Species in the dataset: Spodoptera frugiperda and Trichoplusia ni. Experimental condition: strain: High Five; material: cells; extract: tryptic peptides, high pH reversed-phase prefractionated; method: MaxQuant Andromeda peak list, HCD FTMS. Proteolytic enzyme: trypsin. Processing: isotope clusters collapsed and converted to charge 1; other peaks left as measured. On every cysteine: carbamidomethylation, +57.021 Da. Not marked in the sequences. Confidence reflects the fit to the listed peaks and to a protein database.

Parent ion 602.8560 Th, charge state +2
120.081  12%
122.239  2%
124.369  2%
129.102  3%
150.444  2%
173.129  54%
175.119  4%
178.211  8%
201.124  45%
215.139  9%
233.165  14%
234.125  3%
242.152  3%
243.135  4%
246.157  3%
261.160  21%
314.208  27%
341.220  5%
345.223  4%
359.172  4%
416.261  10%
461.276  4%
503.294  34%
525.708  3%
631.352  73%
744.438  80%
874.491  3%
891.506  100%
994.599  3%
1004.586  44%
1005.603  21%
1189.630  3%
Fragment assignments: y1 +R 175.119; y2 +A 246.157; y3 +V 345.223; y4 +A 416.261; y5 +S 503.294; y6 +Q 631.352; y7 +L 744.438; y8 +F 891.506; y9 +L 1004.586; b2 +SI 201.124; b3 +L 314.208; b4 +F 461.276; a2 173.129; internal LF-CO 233.165; internal LQ 242.152; internal LF 261.160; imm. F 120.081
Best hit: SILFLQSAVAR [secure, 99%]
Molecular formula: C55H93N15O15 | Calculated monoisotopic mass: 1203.6976 Da | Precursor error: -0.1 ppm | Intensity explained: 88% | Backbone bonds with an ion: 9 of 10 | Neutral mass: 1203.697 Da | Order not shown by the fragments: S1-I2